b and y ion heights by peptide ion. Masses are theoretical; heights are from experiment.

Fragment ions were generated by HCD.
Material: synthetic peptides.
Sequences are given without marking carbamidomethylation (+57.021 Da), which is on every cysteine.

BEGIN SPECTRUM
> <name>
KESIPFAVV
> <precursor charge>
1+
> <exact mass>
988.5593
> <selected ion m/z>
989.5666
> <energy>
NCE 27
m/z	intensidade	atribuição
258.145	9	b2
288.192	2	y3
458.261	33	b4
532.313	100	y5
555.314	2	b5
645.397	5	y6
702.382	11	b6
732.429	2	y7
773.419	34	b7
861.472	2	y8
872.488	67	b8
END SPECTRUM

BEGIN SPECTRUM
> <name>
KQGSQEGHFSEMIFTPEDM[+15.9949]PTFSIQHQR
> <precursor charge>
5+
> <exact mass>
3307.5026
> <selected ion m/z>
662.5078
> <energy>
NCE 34
m/z	intensidade	atribuição
175.119	51	y1
220.622	3	y3²⁺
257.161	5	b2
303.178	19	y2
384.709	5	y6²⁺
426.702	16	b8²⁺
440.236	38	y3
458.243	5	y7²⁺
500.236	15	b9²⁺
508.767	7	y8²⁺
534.584	27	y13³⁺
543.752	13	b10²⁺
557.294	31	y9²⁺
568.295	45	y4
569.931	6	b15³⁺
608.273	100	b11²⁺
630.811	11	y10²⁺
658.315	7	b6
673.793	90	b12²⁺
681.379	18	y5
688.325	11	y11²⁺
715.337	6	b7
730.335	40	b13²⁺
768.411	36	y6
801.372	48	y13²⁺
803.870	11	b14²⁺
852.396	13	b8
854.393	6	b15²⁺
915.480	24	y7
1016.527	11	y8
1113.580	45	y9
END SPECTRUM

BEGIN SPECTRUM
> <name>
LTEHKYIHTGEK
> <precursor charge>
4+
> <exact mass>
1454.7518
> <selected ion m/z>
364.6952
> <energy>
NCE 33
m/z	intensidade	atribuição
147.113	82	y1
167.092	30	y3²⁺
215.139	12	b2
276.155	13	y2
286.145	28	y5²⁺
333.177	38	y3
371.533	54	y9³⁺
424.219	12	y7²⁺
434.225	100	y4
448.230	33	y11³⁺
488.267	34	y8²⁺
556.796	26	y9²⁺
571.283	58	y5
684.367	23	y6
847.431	47	y7
975.526	13	y8
END SPECTRUM

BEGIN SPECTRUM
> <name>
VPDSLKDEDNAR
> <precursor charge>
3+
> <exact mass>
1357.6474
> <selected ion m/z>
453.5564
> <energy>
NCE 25
m/z	intensidade	atribuição
175.119	1	y1
197.128	3	b2
246.156	1	y2
302.638	1	y5²⁺
312.155	1	b3
320.687	1	b6²⁺
360.151	1	y6²⁺
360.199	4	y3
378.200	1	b7²⁺
399.187	1	b4
424.199	3	y7²⁺
442.722	1	b8²⁺
475.226	3	y4
480.741	2	y8²⁺
500.235	1	b9²⁺
512.271	1	b5
524.257	14	y9²⁺
581.770	39	y10²⁺
592.775	1	b11²⁺
604.269	3	y5
630.297	100	y11²⁺
640.366	1	b6
719.295	6	y6
847.390	3	y7
960.474	1	y8
1047.506	1	y9
1162.533	1	y10
END SPECTRUM

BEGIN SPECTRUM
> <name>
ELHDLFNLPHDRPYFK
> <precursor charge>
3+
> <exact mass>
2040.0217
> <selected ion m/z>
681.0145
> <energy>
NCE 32
m/z	intensidade	atribuição
147.113	24	y1
243.134	5	b2
294.181	14	y2
355.703	5	y5²⁺
380.193	28	b3
413.216	1	y6²⁺
435.211	3	b7²⁺
481.746	16	y7²⁺
495.220	15	b4
530.272	68	y8²⁺
554.297	11	y4
586.814	10	y9²⁺
608.304	12	b5
643.836	10	y10²⁺
710.398	24	y5
717.370	22	y11²⁺
744.373	4	b12²⁺
755.372	14	b6
773.912	29	y12²⁺
825.425	28	y6
831.425	62	y13²⁺
869.415	20	b7
874.431	4	b14²⁺
899.955	24	y14²⁺
947.965	2	b15²⁺
962.484	31	y7
982.499	9	b8
1059.537	100	y8
1172.621	6	y9
1286.664	6	y10
1433.732	3	y11
1546.817	1	y12
END SPECTRUM

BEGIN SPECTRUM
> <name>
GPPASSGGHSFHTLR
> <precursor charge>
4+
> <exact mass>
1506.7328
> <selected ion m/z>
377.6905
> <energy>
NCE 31
m/z	intensidade	atribuição
155.081	52	b2
175.119	87	y1
263.658	7	y4²⁺
288.203	15	y2
337.193	5	y5²⁺
389.251	42	y3
449.238	23	y7²⁺
451.893	6	y13³⁺
506.260	28	y9²⁺
526.310	53	y4
549.776	42	y10²⁺
593.292	60	y11²⁺
628.810	43	y12²⁺
673.378	50	y5
760.410	100	y6
897.469	8	y7
1011.512	19	y9
END SPECTRUM

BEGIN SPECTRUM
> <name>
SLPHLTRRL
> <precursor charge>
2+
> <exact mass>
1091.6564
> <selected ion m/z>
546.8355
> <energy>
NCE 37
m/z	intensidade	atribuição
201.123	13	b2
288.203	7	y2
398.251	5	y6²⁺
435.235	8	b4
446.777	100	y7²⁺
481.288	7	b8²⁺
503.319	9	y8²⁺
545.352	5	y4
658.436	6	y5
795.495	8	y6
805.468	4	b7
892.548	12	y7
END SPECTRUM

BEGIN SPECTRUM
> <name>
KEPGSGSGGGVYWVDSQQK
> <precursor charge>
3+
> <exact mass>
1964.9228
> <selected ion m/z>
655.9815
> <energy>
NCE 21
m/z	intensidade	atribuição
147.113	7	y1
258.145	5	b2
275.171	5	y2
322.156	5	b7²⁺
352.682	8	y6²⁺
379.177	1	b9²⁺
403.230	3	y3
407.688	9	b10²⁺
445.722	40	y7²⁺
457.222	41	b11²⁺
490.262	19	y4
527.254	74	y8²⁺
538.754	48	b12²⁺
576.788	2	y9²⁺
605.289	92	y5
605.299	92	y10²⁺
631.794	71	b13²⁺
643.305	2	b7
681.328	34	b14²⁺
700.326	2	b8
704.357	100	y6
738.841	13	b15²⁺
757.348	3	b9
782.357	5	b16²⁺
814.369	27	b10
846.387	6	b17²⁺
854.900	12	y17²⁺
890.437	78	y7
910.416	7	b18²⁺
913.437	74	b11
1053.500	43	y8
1076.501	40	b12
1262.580	6	b13
END SPECTRUM

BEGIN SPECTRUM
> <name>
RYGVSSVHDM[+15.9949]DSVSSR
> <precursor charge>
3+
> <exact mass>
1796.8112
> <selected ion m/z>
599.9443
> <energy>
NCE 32
m/z	intensidade	atribuição
175.119	18	y1
262.151	4	y2
349.183	11	y3
399.177	10	y7²⁺
443.730	36	b8²⁺
448.251	10	y4
501.244	75	b9²⁺
525.219	52	y9²⁺
535.283	40	y5
563.294	8	b5
574.754	19	y10²⁺
574.761	19	b10²⁺
632.275	22	b11²⁺
650.310	62	y6
650.326	62	b6
661.786	4	y12²⁺
675.791	5	b12²⁺
711.320	4	y13²⁺
739.831	4	y14²⁺
749.394	100	b7
797.346	22	y7
821.362	7	y15²⁺
886.453	10	b8
912.373	37	y8
1049.432	6	y9
END SPECTRUM